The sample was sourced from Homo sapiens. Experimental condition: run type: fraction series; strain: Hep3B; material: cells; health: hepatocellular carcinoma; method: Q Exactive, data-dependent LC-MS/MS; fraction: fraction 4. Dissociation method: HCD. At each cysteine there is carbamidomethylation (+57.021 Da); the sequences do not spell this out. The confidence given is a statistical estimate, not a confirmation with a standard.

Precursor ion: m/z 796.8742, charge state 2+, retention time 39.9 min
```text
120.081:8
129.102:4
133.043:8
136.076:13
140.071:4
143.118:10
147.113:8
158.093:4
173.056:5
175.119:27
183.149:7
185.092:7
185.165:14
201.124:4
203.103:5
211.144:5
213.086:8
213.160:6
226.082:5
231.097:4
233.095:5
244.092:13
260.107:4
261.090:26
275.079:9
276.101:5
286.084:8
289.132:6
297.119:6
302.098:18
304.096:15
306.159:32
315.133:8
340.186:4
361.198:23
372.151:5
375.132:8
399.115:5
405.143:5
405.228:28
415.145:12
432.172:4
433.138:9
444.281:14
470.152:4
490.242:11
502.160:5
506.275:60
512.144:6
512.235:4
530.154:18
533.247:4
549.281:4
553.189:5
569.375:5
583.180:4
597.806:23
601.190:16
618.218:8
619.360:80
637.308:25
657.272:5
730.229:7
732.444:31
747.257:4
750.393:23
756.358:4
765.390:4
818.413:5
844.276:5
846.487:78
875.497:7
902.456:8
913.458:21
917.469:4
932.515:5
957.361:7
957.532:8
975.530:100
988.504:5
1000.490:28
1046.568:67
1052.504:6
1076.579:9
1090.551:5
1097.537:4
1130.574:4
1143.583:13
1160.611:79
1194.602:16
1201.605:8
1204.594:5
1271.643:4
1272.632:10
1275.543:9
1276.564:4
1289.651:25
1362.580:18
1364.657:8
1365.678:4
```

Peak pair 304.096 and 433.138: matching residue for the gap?
Measured gap 129.042 versus residue mass 129.043: a match to glutamate (E).

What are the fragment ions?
{"y1-17": 158.093, "b2": 173.056, "y1": 175.119, "TV internal": 201.124, "EN-18 internal": 226.082, "ME-28 internal": 233.095, "EN internal": 244.092, "ME internal": 261.090, "a3": 276.101, "b3-18": 286.084, "y2-17": 289.132, "b3": 304.096, "y2": 306.159, "MEN internal": 375.132, "a4": 405.143, "y3": 405.228, "b4": 433.138, "y4": 506.275, "b5-17": 530.154, "b6-17": 601.190, "b6": 618.218, "y5": 619.360, "b7-17": 730.229, "y6": 732.444, "b7": 747.257, "b8-17": 844.276, "y7": 846.487, "b9-17": 957.361, "y8": 975.530, "y9": 1046.568, "y10-17": 1143.583, "y10": 1160.611, "y11-18": 1271.643, "y11-17": 1272.632, "y11": 1289.651}

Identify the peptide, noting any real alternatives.
GDMENAENILTVMR
Certainty: almost certain
Other contenders: nothing close

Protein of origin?
Leucine-rich PPR motif-containing protein, mitochondrial (LRPPRC, P42704), residues 246 to 259.

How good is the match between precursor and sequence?
Computed m/z 796.8740, giving +0.3 ppm error.

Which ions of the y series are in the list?
y1, y2, y3, y4, y5, y6, y7, y8, y9, y10 and y11.